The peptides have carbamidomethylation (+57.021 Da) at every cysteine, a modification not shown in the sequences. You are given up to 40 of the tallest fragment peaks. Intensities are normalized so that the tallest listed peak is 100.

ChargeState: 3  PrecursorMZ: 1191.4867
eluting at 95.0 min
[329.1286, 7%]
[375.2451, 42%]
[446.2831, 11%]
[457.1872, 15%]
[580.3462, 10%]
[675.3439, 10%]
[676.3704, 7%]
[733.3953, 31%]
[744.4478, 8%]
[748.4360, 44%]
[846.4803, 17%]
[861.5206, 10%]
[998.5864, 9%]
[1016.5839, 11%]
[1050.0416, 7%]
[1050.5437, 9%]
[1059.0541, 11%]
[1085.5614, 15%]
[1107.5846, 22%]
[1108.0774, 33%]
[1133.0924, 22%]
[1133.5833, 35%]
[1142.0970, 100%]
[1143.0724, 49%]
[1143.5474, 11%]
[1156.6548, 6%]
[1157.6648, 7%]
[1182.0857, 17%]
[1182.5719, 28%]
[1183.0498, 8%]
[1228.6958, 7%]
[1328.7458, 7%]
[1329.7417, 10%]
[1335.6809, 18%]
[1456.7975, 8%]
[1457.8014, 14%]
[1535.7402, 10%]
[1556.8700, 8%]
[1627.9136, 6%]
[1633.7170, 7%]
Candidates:
#1 CPAQPS[+79.9663]VAASQEAGSGYDS[+79.9663]EDCEGLLGTEAPPR[+6.0201] 30%
#2 CPAQPSVAAS[+79.9663]QEAGSGYDS[+79.9663]EDCEGLLGTEAPPR[+6.0201] 15%
#3 CPAQPS[+79.9663]VAAS[+79.9663]QEAGSGYDSEDCEGLLGTEAPPR[+6.0201] 15%
#4 CPAQPS[+79.9663]VAASQEAGS[+79.9663]GYDSEDCEGLLGTEAPPR[+6.0201] 10%
Measured neutral mass: 3571.438 Da
Peak labels (first sequence):
  375.25 y3+
  733.40 y7+
  846.48 y8+
  457.19 b4+
  446.28 y4+
  1016.58 y10+
  329.13 b3+
  676.37 y6+

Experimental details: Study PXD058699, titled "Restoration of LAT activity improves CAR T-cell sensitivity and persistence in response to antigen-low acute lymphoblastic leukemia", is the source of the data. Taxon: Homo sapiens. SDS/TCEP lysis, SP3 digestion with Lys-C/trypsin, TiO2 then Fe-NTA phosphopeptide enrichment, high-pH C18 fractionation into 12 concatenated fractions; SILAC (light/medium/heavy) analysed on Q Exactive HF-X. The sample: strain: Jurkat (CD22BBz CAR clone) co-incubated with NALM6; material: cells; time: 15 min co-incubation; extract: phosphopeptides (TiO2 and Fe-NTA enrichment); fraction: high pH fraction 11. Digestion was done with trypsin. Data were collected with HCD fragmentation on Q Exactive HF-X.